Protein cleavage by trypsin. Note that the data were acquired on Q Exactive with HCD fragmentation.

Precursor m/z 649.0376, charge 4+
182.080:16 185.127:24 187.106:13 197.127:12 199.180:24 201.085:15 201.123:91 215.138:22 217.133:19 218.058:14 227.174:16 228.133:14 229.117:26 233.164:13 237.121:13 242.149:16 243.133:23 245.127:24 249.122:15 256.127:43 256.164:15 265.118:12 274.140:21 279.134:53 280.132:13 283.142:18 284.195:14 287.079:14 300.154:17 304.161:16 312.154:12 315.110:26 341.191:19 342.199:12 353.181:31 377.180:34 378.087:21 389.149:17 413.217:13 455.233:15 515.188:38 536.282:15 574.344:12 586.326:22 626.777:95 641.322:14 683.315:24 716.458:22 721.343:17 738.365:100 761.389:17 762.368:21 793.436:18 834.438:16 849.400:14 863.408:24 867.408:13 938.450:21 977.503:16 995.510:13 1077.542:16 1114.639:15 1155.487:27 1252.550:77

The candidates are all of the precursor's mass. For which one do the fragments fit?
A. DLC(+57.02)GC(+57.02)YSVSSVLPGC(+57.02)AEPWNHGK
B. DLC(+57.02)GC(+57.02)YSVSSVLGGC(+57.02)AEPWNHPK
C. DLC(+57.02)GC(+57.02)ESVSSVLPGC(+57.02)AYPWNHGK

(A)
The b and y ion matches total 12 for A, 5 for B and 6 for C.

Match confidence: secure
Assigned peaks: [(187.106, "y2-17"), (201.123, "a2"), (229.117, "b2"), (256.127, "internal SVS-18"), (274.140, "internal SVS"), (315.110, "internal PGC(+57.02)"), (341.191, "y3"), (378.087, "internal C(+57.02)GC(+57.02)"), (389.149, "b3"), (455.233, "y4"), (515.188, "internal PGC(+57.02)AE"), (626.777, "y11^2"), (641.322, "y5"), (683.315, "y12^2"), (721.343, "y6-17"), (738.365, "y6"), (849.400, "y7-18"), (867.408, "y7"), (938.450, "y8"), (1155.487, "y10"), (1252.550, "y11")]